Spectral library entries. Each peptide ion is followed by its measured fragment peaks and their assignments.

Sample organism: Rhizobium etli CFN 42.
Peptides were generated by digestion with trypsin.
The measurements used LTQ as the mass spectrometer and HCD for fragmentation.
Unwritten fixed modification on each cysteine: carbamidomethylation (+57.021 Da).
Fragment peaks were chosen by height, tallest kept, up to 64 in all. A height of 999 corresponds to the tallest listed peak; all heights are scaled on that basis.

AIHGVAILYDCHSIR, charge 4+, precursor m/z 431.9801
BEGIN PEAKS
110.072 ... 359 [imm. H]
120.081 ... 204
129.111 ... 470
130.066 ... 121
136.076 ... 797 [imm. Y]
157.134 ... 305 [a2]
159.093 ... 273
170.061 ... 218
173.130 ... 94
175.120 ... 552 [y1]
178.263 ... 708
180.103 ... 108
185.129 ... 111 [b2]
195.089 ... 118 [internal HG]
199.181 ... 126
225.646 ... 94
235.145 ... 88
249.136 ... 383
249.160 ... 300
251.104 ... 158 [internal YD-CO]
261.165 ... 131
277.132 ... 214
279.099 ... 100 [internal YD]
285.089 ... 175
288.204 ... 110 [y2]
302.115 ... 121
322.189 ... 171 [b3]
336.667 ... 326 [y5++]
345.226 ... 197
362.220 ... 471
365.196 ... 147 [internal HGVA]
375.237 ... 366 [y3]
379.211 ... 202 [b4]
390.216 ... 190
394.181 ... 381 [y6++]
396.153 ... 131
423.213 ... 175
450.285 ... 128 [a5]
462.270 ... 334
474.269 ... 965
475.713 ... 999 [y7++]
478.279 ... 421 [b5]
478.761 ... 109
512.296 ... 387 [y4]
519.260 ... 93
521.323 ... 122 [a6]
524.263 ... 130
532.255 ... 364 [y8++]
549.317 ... 962 [b6]
561.338 ... 331
587.353 ... 289
589.307 ... 93
605.334 ... 98
623.331 ... 94
662.400 ... 316 [b7]
672.327 ... 414 [y5]
676.366 ... 471
678.388 ... 130
688.371 ... 141
689.374 ... 261
736.416 ... 107
787.355 ... 680 [y6]
837.466 ... 176
950.417 ... 297 [y7]
END PEAKS
Confidence in the match: very high

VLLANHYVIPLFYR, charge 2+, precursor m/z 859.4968
BEGIN PEAKS
110.072 ... 102 [imm. H]
120.082 ... 489 [imm. F]
129.111 ... 473
136.076 ... 91 [imm. Y]
175.120 ... 313 [y1]
178.264 ... 360
183.150 ... 346
185.166 ... 163 [a2]
200.104 ... 84
201.088 ... 97
209.093 ... 157
213.161 ... 329 [b2]
255.146 ... 104
263.107 ... 147
272.173 ... 434
306.146 ... 242
326.246 ... 193 [b3]
343.211 ... 256
391.236 ... 160
430.243 ... 351
437.240 ... 82
488.183 ... 138
501.281 ... 364
553.257 ... 116
572.318 ... 364
604.337 ... 172 [y9++]
620.392 ... 126 [a6]
648.387 ... 228 [b6]
661.358 ... 100 [y10++]
695.391 ... 718 [y5]
696.880 ... 96 [y11++]
698.367 ... 83
700.377 ... 321
726.383 ... 101
753.425 ... 196 [y12++]
783.462 ... 86
795.477 ... 244
808.476 ... 366 [y6]
809.964 ... 101 [y13++]
811.454 ... 244 [b7]
829.420 ... 402
835.300 ... 274
850.985 ... 329 [prec-NH3++]
855.425 ... 197
907.544 ... 722 [y7]
910.518 ... 154 [b8]
954.493 ... 135
957.482 ... 206
958.468 ... 407
1007.462 ... 89
1023.604 ... 222 [b9]
1028.515 ... 115
1029.505 ... 423
1039.394 ... 91
1070.609 ... 999 [y8]
1100.541 ... 125
1156.596 ... 84
1157.560 ... 286
1207.668 ... 491 [y9]
1271.536 ... 143
1304.640 ... 108
1321.711 ... 316 [y10]
1392.750 ... 249 [y11]
1505.841 ... 82 [y12]
END PEAKS
Confidence in the match: very high

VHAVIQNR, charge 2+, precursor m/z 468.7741
BEGIN PEAKS
110.072 ... 257 [imm. H]
112.088 ... 31 [imm. R-NH3]
129.111 ... 180
136.076 ... 28
146.137 ... 20
158.093 ... 29 [y1-NH3]
164.083 ... 20
164.119 ... 28
166.062 ... 216
173.130 ... 68
175.120 ... 185 [y1]
178.262 ... 156
181.109 ... 26 [internal HA-CO]
186.088 ... 45
209.104 ... 110 [internal HA]
209.141 ... 118 [a2]
216.099 ... 24
220.109 ... 167
231.155 ... 42
235.120 ... 22
237.136 ... 456 [b2]
251.151 ... 25
271.147 ... 25
272.136 ... 26 [y2-NH3]
274.189 ... 21
282.659 ... 21
285.164 ... 29
289.163 ... 39 [y2]
308.173 ... 168 [b3]
330.223 ... 33
363.197 ... 129
405.227 ... 101
407.242 ... 34 [b4]
411.725 ... 28
417.222 ... 62 [y3]
419.240 ... 412 [y7++]
432.258 ... 34
435.238 ... 65
441.296 ... 61
451.257 ... 24
460.186 ... 64
460.242 ... 21
462.250 ... 22
475.243 ... 65
482.237 ... 21
503.764 ... 20
530.307 ... 130 [y4]
588.327 ... 90
603.313 ... 33
628.351 ... 29
629.376 ... 280 [y5]
630.846 ... 28
638.341 ... 73
648.293 ... 35
683.383 ... 28 [y6-NH3]
692.353 ... 22
700.413 ... 999 [y6]
725.388 ... 35
726.358 ... 23
750.406 ... 47
763.325 ... 32
782.430 ... 22
831.384 ... 35
837.471 ... 24 [y7]
END PEAKS
Confidence in the match: very high